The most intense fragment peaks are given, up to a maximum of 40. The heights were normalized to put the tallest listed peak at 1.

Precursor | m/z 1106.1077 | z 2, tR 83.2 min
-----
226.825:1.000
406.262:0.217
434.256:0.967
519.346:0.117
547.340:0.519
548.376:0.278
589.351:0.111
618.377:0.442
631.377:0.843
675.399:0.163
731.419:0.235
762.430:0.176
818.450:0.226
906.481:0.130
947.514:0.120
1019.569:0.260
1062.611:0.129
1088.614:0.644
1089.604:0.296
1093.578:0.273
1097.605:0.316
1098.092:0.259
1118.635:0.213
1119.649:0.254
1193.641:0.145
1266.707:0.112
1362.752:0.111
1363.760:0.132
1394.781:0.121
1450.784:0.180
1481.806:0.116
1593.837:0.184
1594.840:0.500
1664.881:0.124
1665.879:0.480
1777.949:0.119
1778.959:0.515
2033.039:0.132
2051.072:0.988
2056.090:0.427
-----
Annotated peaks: 731.419: y6+, 818.450: y7+ +S, 1093.578: y9+ +FQ, 1362.752: y12+ +GLV, 1593.837: y15+ +GSS, 1664.881: y16+ +A, 1777.949: y17+ +L, 434.256: b1+ +(tmtpro)-E, 547.340: b2+ +L, 618.377: b3+ +A, 675.399: b4+ +G, 762.430: b5+ +S, 906.481: b7+ +SG, 1019.569: b8+ +L, 1118.635: b9+ +V, 406.262: a1+, 519.346: a2+, 1363.760: y12+ isotope
ID: (tmtpro)-ELAGSSGLVFQSPVFVNR (99%)
Formula: C94[13C]7H160N24[15N]2O29
Theoretical neutral mass: 2210.2020 Da
Error: -0.5 ppm
Cleavages seen: 11 of 17
Measured neutral mass: 2210.201 Da
Stretches of unproven order: F10-Q11, P13-R18

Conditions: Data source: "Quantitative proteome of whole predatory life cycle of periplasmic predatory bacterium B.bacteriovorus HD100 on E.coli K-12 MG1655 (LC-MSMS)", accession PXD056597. The biological source of the sample is Bdellovibrio bacteriovorus HD100. Experimental condition: strain: HD100 and K-12 MG1655; material: cell pellet; genotype: wild type; medium: Ca/HEPES buffer. The protease here was trypsin. MS used: Orbitrap Fusion Lumos.